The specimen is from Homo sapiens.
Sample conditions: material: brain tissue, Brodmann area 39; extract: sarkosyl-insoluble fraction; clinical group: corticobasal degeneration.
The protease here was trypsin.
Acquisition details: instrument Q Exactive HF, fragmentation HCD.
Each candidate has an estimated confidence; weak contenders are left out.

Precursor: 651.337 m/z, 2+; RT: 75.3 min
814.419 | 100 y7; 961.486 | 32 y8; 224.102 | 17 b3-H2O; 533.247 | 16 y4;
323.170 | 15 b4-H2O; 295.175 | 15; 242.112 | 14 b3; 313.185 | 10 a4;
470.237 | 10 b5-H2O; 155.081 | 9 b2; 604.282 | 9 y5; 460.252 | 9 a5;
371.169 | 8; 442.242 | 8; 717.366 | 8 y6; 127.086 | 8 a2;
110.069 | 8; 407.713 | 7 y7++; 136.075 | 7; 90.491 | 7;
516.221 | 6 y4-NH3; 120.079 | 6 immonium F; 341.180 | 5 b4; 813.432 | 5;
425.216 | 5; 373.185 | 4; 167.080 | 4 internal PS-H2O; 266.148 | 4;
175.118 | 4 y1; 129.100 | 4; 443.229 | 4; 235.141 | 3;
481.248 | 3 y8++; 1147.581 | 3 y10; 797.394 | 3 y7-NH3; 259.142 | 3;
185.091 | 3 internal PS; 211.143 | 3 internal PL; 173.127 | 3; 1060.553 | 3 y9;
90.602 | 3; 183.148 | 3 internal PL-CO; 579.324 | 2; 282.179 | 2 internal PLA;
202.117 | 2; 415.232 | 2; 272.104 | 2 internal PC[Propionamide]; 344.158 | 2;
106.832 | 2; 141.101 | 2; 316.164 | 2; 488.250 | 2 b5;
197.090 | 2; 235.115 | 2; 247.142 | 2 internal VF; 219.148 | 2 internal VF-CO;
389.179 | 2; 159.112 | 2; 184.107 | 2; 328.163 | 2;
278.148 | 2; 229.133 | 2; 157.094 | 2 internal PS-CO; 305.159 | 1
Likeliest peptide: GPSVFPLAPC[Propionamide]SR
Chance of being right: 99%
Also possible: none close
Modifications: propionamide on C10 | Chemical formula: C58H92N16O16S | Explained intensity: 73% | Bonds covered: 8 of 11 | Precursor neutral mass: 1300.659 Da